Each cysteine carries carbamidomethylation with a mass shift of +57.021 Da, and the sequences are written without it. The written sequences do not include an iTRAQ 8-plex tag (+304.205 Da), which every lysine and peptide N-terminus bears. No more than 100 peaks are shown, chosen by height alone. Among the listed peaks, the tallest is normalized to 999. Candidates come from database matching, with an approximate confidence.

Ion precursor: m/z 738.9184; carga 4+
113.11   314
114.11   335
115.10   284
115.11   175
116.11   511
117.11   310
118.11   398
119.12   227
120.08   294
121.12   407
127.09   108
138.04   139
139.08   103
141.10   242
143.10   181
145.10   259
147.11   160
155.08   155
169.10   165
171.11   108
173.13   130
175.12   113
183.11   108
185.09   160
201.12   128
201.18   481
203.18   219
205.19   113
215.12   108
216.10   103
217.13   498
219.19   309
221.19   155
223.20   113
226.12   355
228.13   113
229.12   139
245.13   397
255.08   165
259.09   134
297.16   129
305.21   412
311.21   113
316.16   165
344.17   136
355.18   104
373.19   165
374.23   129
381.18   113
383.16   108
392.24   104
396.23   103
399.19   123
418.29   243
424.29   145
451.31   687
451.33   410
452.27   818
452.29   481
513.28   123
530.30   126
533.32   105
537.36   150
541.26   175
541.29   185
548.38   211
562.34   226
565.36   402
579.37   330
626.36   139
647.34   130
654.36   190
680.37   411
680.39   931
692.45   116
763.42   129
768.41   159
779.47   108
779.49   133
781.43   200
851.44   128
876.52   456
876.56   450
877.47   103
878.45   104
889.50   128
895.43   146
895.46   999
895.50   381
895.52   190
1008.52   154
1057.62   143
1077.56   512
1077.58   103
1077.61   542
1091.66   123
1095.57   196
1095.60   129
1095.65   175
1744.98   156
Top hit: FLDTNISIPFAGPALNTPSLQK [99%]
Mods: only the fixed ones | Elemental formula: C122[13C]14H218N32[15N]2O38 | Calculated mass: 2951.6582 Da | Matched intensity: 43% | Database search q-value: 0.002 | Observed mass: 2951.644 Da
Assigned peaks: 113.11 = reporter ion | 114.11 = reporter ion | 115.10 = reporter ion | 115.11 = reporter ion | 116.11 = reporter ion | 117.11 = reporter ion | 118.11 = reporter ion | 119.12 = reporter ion | 121.12 = reporter ion | 226.12 = AGP internal | 297.16 = AGPA internal | 305.21 = intact tag | 396.23 = PALN internal | 424.29 = a1 | 451.33 = y1 | 452.27 = b1 | 537.36 = a2 | 562.34 = y2-NH3 | 565.36 = b2 | 579.37 = y2 | 680.39 = b3 | 692.45 = y3 | 763.42 = b4-H2O | 779.49 = y4 | 781.43 = b4 | 876.56 = y5 | 877.47 = b5-H2O | 878.45 = b5-NH3 | 895.50 = b5 | 1077.58 = b7-H2O | 1077.61 = y18-H2O^2+ | 1091.66 = y7 | 1095.60 = b7 | 1744.98 = y14

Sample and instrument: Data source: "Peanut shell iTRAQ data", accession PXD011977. The biological material was derived from Arachis hypogaea. Recorded for this sample: run type: fraction series; material: shell; extract: high-pH reversed-phase peptide fraction; itraq channels: mixed treatment conditions. For digestion, trypsin was used. Data were collected on TripleTOF 5600.